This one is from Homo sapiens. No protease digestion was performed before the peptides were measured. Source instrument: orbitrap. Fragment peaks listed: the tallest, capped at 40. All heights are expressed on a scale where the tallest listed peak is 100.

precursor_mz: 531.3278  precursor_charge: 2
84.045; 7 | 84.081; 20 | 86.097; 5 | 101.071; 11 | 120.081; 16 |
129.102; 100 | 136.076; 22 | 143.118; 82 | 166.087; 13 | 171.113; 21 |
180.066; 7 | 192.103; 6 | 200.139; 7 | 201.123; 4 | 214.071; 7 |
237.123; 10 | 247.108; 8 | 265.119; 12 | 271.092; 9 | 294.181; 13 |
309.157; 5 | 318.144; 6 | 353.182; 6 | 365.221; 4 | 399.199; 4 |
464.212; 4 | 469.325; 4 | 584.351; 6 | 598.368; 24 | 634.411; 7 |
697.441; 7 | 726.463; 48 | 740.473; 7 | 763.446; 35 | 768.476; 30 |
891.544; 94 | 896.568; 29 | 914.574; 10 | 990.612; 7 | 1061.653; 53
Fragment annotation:
166.087  y_1 +F
294.181  y_2 +K
365.221  y_3 +A
634.411  y_5 +RI
763.446  y_6 +E
891.544  y_7 +K
990.612  y_8 +V
171.113  b_2 +AV
584.351  b_5 +KER
697.441  b_6 +I
768.476  b_7 +A
896.568  b_8 +K
143.118  a_2
1061.653  parent
200.139  internal AK
469.325  internal RIAK
84.045  imm E-H2O
84.081  imm K-NH3
86.097  imm L/I
120.081  imm F
Assignment: AVKERIAKF
ID confidence: confident, 99%
Chemical formula: C49H84N14O12
Calculated mass: 1060.6393 Da
Share of listed intensity explained: 60%
Cleavages seen: 8 of 8
From protein: Heat shock protein 105 kDa (HSPH1, Q92598)
Residues the ladder does not order: none